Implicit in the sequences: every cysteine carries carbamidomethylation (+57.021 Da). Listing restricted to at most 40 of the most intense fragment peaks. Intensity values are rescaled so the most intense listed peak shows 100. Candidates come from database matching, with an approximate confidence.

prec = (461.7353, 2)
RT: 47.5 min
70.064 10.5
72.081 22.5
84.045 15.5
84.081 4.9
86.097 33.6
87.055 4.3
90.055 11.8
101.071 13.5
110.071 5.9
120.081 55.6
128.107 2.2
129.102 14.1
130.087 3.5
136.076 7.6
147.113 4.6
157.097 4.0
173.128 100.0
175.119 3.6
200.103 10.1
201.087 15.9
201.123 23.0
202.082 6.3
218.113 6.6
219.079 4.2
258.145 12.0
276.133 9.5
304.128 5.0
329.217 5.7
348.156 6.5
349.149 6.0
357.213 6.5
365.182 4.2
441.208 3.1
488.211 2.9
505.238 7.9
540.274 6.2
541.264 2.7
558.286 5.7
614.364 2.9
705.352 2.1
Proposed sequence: SIGVSNFQA
ID confidence: near certain
Modifications: none | Calculated mass: 921.4556 Da | Organism: Sordaria macrospora | Peptide ends: one end was not made by the enzyme | Order not shown by the fragments: S1-I2, S5-N6
Matched peaks: 72.081 (imm(V)) | 84.045 (imm(Q-17)) | 86.097 (imm(L/I)) | 87.055 (imm(N)) | 90.055 (y1) | 101.071 (imm(Q)) | 120.081 (imm(F)) | 129.102 (internal-GV-28) | 157.097 (internal-GV) | 173.128 (a2) | 200.103 (y2-18) | 201.087 (y2-17) | 201.123 (b2) | 202.082 (internal-SN) | 218.113 (y2) | 258.145 (b3) | 276.133 (internal-FQ) | 329.217 (a4) | 348.156 (y3-17) | 349.149 (internal-SNF) | 357.213 (b4) | 365.182 (y3) | 540.274 (b6-18) | 541.264 (b6-17) | 558.286 (b6) | 705.352 (b7)

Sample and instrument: The biological source of the sample is Sordaria macrospora. Sample details: strain: R19027 (wild type); genotype: wild type; genome: PRJNA391581; material: mycelium; time: 7 days; medium: BMM liquid medium; method: trypsin digestion, pH 8. The protease here was trypsin.